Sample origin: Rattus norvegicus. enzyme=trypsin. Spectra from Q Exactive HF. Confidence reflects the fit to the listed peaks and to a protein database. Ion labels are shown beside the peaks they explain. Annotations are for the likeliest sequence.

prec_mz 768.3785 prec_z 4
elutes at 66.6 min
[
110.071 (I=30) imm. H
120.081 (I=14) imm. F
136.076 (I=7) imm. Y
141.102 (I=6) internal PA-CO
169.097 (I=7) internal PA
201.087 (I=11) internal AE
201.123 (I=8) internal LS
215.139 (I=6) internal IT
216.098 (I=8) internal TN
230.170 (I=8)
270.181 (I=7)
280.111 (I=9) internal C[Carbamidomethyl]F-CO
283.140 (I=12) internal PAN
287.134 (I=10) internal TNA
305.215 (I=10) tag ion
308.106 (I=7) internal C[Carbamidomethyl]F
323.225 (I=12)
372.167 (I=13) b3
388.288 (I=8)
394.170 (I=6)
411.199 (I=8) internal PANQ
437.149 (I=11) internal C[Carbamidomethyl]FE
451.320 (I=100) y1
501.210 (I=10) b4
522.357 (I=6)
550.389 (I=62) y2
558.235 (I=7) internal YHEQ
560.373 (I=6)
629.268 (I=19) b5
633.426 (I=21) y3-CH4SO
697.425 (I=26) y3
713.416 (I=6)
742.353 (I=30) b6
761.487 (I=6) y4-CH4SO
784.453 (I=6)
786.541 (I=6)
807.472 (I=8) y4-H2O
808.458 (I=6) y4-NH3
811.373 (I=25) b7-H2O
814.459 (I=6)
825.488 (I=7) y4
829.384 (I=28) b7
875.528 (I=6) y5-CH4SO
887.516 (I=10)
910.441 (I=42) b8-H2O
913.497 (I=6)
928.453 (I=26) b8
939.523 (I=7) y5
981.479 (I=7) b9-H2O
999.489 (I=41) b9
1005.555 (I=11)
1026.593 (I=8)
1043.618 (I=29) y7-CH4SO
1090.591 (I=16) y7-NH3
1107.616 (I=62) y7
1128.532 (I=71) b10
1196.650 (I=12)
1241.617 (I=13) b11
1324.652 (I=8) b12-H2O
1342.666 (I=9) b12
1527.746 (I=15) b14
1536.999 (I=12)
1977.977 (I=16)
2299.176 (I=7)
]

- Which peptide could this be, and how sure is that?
  * AYHEQLSVAEITNAC[Carbamidomethyl]FEPANQM[Oxidation]VK[TMTpro], probability 99%

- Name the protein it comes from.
  Tubulin alpha-1A chain (Tuba1a, P68370), residues 281 to 304 (not unique: other genes encoding it, 8).

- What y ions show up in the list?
  y1, y2, y3, y4, y5 and y7.

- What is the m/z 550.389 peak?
  The identity of the m/z 550.389 peak is y2: the last 2 residues (VK), charge 1+.

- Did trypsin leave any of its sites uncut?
  Zero.